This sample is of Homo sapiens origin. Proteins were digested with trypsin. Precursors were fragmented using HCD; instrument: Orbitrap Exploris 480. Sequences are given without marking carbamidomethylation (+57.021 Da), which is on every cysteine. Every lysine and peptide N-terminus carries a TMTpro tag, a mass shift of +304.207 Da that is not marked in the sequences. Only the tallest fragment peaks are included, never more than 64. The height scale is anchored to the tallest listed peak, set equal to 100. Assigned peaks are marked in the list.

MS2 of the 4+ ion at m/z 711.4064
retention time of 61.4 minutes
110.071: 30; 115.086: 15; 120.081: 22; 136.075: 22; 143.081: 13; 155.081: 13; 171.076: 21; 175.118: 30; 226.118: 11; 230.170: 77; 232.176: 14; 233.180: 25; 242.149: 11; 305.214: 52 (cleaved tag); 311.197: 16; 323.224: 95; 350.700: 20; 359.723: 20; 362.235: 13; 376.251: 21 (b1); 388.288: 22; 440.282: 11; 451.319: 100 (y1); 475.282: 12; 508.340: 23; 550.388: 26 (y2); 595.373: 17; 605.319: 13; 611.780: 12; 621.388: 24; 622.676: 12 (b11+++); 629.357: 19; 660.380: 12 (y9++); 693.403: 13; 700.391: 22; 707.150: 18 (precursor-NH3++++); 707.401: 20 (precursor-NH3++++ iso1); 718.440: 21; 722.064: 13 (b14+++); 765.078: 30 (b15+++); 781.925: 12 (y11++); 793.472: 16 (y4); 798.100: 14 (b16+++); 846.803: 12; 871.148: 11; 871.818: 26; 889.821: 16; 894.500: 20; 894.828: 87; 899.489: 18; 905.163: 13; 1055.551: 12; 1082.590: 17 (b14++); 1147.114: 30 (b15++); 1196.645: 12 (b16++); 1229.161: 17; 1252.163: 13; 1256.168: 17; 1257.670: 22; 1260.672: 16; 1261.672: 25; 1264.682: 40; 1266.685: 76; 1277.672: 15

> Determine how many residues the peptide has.
17 amino acid residues.

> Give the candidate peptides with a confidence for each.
{"AKQ[Deamidated]TLENERGELANEVK": "high", "AKQTLEN[Deamidated]ERGELANEVK": "very low"}
Same sequence; the site is what is uncertain.

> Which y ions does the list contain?
y1, y2, y4, y9 and y11.

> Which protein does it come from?
Myosin-9 (MYH9, P35579), residues 1218 to 1234.